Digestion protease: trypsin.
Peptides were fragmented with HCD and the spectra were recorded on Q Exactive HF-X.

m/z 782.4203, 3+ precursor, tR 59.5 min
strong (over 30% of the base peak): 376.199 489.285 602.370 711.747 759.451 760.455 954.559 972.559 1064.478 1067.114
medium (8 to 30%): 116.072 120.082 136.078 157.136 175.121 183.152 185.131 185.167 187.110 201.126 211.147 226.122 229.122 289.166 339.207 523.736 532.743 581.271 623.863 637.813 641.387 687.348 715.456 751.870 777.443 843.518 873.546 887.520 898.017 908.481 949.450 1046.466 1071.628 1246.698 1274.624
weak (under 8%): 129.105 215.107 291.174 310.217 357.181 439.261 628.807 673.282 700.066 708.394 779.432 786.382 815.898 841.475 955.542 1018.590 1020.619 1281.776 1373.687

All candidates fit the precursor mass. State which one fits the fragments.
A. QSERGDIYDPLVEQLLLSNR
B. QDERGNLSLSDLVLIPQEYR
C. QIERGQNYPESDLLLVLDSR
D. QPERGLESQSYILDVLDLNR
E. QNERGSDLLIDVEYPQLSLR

Select A (QSERGDIYDPLVEQLLLSNR).

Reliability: confident, 99%
Fragment assignments: {"Imm-Y": 136.078, "y1": 175.121, "internal PL-CO": 183.152, "internal LS": 201.126, "internal PL": 211.147, "internal DI": 229.122, "y2": 289.166, "internal PLV": 310.217, "internal VEQ": 357.181, "y3": 376.199, "internal PLVE": 439.261, "y4": 489.285, "b9-H2O++": 523.736, "b9++": 532.743, "b10++": 581.271, "y5": 602.370, "b11-H2O++": 628.807, "b11++": 637.813, "y11++": 641.387, "b12++": 687.348, "y6": 715.456, "b13++": 751.870, "b7": 786.382, "b14++": 815.898, "y7": 843.518, "b8": 949.450, "y8-NH3": 955.542, "y8": 972.559, "b9-H2O": 1046.466, "b9": 1064.478, "y9": 1071.628, "b11": 1274.624, "y11": 1281.776, "b12": 1373.687}